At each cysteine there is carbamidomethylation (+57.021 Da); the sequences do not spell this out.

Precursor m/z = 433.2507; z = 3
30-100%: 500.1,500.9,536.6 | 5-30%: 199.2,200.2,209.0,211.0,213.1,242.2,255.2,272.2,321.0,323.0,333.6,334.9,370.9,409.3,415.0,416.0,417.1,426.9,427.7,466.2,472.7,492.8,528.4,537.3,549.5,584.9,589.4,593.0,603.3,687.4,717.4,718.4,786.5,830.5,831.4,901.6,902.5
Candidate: LLAGIINHGYAR
Estimated confidence: very strong, 99%
Mods: none | Chemical formula: C59H96N18O15 | Mass error: +0.0 ppm | Explained intensity: 29% | Bonds covered: 8 of 11 | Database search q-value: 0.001 | Protein: Chromodomain-helicase-DNA-binding protein 4 (CHD4, Q14839) | Protein's organism: Homo sapiens | Cleavage: one end was not made by the enzyme | Order not fixed by the main ion series: A3-G4, Y10-R12
Fragment matches: 536.6 is y10++ | 717.4 is y6+ | 416.0 is y7++ | 199.2 is a2+ | 593.0 is y11++ | 830.5 is y7+ | 603.3 is y5+ | 472.7 is y8++ | 409.3 is y3+ | 466.2 is y4+

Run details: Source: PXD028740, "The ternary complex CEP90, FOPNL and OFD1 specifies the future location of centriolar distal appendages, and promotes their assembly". In terms of species, the sample is from Homo sapiens. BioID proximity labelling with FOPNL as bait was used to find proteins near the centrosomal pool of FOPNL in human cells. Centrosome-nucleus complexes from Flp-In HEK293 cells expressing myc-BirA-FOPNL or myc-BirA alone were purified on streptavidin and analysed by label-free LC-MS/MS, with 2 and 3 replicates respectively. The sample: strain: HEK293 Flp-In T-REx; material: centrosome-nucleus complexes; extract: streptavidin pull-down (BioID). The proteins underwent trypsin digestion. The instrument was Orbitrap Fusion, and the fragmentation method was CID. Fragment tolerance: 0.5 m/z.